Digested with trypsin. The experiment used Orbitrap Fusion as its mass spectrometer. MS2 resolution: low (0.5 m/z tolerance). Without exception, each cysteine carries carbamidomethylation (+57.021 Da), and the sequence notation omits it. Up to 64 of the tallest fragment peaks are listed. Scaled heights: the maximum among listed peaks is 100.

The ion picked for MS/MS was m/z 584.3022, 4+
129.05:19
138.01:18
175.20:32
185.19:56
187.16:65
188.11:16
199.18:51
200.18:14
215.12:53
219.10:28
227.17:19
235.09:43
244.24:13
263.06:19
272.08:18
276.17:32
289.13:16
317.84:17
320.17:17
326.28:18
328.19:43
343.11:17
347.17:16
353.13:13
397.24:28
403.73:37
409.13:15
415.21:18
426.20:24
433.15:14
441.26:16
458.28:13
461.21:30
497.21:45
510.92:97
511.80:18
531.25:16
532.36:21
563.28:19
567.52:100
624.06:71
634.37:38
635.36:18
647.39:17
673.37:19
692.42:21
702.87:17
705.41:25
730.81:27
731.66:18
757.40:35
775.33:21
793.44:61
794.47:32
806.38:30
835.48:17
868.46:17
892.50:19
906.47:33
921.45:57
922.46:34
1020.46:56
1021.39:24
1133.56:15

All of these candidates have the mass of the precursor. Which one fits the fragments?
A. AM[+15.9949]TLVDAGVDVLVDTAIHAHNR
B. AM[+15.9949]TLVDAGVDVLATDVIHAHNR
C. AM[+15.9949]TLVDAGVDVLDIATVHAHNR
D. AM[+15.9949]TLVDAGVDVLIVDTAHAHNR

(D)

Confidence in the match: 99%
Peak assignments: y1 = 175.20 | b2 = 219.10 | y2 = 289.13 | y5++ = 317.84 | b3 = 320.17 | y7++ = 403.73 | b4-H2O = 415.21 | y3 = 426.20 | b4 = 433.15 | y8++ = 461.21 | y4 = 497.21 | y9++ = 510.92 | b5 = 532.36 | y10++ = 567.52 | y11++ = 624.06 | y5 = 634.37 | y5 13C = 635.36 | b6 = 647.39 | y12++ = 673.37 | y6 = 705.41 | y13++ = 730.81 | b8-H2O = 757.40 | b8 = 775.33 | y7 = 806.38 | y16-H2O++ = 835.48 | y8 = 921.45 | y8 13C = 922.46 | y9 = 1020.46 | y9 13C = 1021.39 | y10 = 1133.56